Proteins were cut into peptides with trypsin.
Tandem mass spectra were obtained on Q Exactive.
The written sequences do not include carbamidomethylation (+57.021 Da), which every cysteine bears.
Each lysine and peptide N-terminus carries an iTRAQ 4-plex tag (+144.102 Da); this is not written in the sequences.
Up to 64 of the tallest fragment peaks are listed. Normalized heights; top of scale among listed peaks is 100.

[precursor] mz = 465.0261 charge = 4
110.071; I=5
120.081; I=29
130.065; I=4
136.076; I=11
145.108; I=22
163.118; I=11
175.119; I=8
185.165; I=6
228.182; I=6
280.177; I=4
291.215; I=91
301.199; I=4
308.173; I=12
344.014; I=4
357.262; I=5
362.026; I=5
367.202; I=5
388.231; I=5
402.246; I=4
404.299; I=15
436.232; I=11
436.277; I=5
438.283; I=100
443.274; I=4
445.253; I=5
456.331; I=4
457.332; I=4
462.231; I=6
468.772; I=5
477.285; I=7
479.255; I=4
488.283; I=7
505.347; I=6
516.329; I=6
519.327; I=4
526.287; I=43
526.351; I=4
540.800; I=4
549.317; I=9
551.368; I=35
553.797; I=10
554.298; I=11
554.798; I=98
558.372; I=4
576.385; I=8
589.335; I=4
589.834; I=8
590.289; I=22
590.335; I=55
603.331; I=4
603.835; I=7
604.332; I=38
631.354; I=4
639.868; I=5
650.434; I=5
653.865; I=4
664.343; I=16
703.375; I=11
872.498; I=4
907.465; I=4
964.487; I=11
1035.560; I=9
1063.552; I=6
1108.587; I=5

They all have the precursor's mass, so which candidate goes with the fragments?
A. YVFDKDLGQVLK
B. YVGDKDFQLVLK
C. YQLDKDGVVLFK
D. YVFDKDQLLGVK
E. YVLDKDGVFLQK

The peptide is YQLDKDGVVLFK (C).

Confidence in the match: high
Matched peaks: [(438.283, "y(2)"), (554.798, "b(7)^2+"), (291.215, "y(1)"), (526.287, "b(6)^2+"), (604.332, "b(8)^2+"), (551.368, "y(3)"), (120.081, "Imm-F"), (145.108, "intact tag"), (664.343, "b(4)"), (308.173, "b(1)"), (436.232, "b(2)"), (136.076, "Imm-Y"), (549.317, "b(3)"), (650.434, "y(4)"), (468.772, "b(5)^2+"), (1108.587, "b(7)"), (388.231, "internal-DK"), (445.253, "internal-KDG"), (653.865, "b(9)^2+"), (280.177, "a(1)")]